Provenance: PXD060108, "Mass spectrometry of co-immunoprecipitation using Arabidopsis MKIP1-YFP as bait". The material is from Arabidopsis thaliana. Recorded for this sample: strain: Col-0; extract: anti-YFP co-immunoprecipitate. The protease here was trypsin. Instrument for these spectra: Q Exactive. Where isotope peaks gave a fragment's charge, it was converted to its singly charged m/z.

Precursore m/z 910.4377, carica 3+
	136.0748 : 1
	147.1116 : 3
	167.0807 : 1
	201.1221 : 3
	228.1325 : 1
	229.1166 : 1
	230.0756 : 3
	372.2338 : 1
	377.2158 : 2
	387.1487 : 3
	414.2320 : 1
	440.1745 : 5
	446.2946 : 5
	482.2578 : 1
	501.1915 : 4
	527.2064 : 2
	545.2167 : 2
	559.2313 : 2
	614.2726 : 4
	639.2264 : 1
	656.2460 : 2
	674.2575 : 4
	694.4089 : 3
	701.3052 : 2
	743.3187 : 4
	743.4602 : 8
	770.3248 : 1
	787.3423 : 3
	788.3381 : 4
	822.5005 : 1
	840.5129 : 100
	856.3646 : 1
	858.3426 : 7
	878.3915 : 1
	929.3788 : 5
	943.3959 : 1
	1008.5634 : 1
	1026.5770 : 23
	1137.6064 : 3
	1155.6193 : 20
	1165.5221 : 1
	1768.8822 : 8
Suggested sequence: EVNDSELSSPSSDNLEDAPPSISLVK - highly likely, 90%
Precursor mass error: -0.5 ppm
Explained intensity: 86%
Precursor neutral mass: 2728.291 Da
Stretches of unproven order: E1-V2, N3-S5, P10-L15, D17-A18, P20-I22, S23-V25
Interpreted peaks: 147.1116 -> y1 | 446.2946 -> y4 | 743.4602 -> y7 | 372.2338 -> y7++ | 840.5129 -> y8 | 1026.5770 -> y10 | 1155.6193 -> y11 | 1768.8822 -> y17 | 229.1166 -> b2 | 545.2167 -> b5 | 674.2575 -> b6 | 787.3423 -> b7 | 822.5005 -> y8-H2O | 1008.5634 -> y10-H2O | 1137.6064 -> y11-H2O | 440.1745 -> b4-H2O | 527.2064 -> b5-H2O | 656.2460 -> b6-H2O | 856.3646 -> b8-H2O | 943.3959 -> b9-H2O | 201.1221 -> a2 | 228.1325 -> int NL | 230.0756 -> int ND | 387.1487 -> int PSSD | 482.2578 -> int PPSIS | 501.1915 -> int PSSDN | 614.2726 -> int PSSDNL